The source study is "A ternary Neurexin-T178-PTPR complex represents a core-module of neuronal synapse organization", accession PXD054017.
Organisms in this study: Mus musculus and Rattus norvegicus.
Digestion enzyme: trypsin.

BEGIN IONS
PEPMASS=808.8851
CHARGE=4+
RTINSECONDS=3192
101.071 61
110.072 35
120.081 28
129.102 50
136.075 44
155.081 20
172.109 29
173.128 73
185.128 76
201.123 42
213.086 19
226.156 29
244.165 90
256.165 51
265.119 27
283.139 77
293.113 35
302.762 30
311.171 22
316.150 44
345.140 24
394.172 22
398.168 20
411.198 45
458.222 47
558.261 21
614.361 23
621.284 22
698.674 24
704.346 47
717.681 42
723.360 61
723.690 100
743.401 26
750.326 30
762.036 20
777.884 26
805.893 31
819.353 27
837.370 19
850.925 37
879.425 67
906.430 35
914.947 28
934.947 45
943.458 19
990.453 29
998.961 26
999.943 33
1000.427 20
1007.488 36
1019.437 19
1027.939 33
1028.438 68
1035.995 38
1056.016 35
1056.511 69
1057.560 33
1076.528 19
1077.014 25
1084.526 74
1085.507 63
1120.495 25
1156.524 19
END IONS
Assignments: 101.071 = Q immonium, 110.072 = H immonium, 120.081 = F immonium, 129.102 = y1-H2O, 136.075 = Y immonium, 173.128 = a2, 201.123 = b2, 226.156 = y2-H2O, 244.165 = y2, 283.139 = internal PGQ, 311.171 = b3-H2O, 316.150 = internal SID, 345.140 = internal SQE, 398.168 = internal DPGQ, 411.198 = internal PGQQ, 458.222 = b4, 558.261 = internal PGQQF, 614.361 = y5, 621.284 = b5, 723.360 = y18 3+, 723.690 = y18 3+ isotope, 743.401 = y6, 750.326 = b6, 805.893 = y13 2+, 819.353 = b7-H2O, 879.425 = y14 2+, 934.947 = y15-NH3 2+, 943.458 = y15 2+, 1007.488 = y16 2+, 1035.995 = y17 2+, 1057.560 = y9, 1084.526 = y18 2+
Interpretation: LSQEYESIDPGQQFTWEHSNLEANK(cam)PK (moderate, 70%)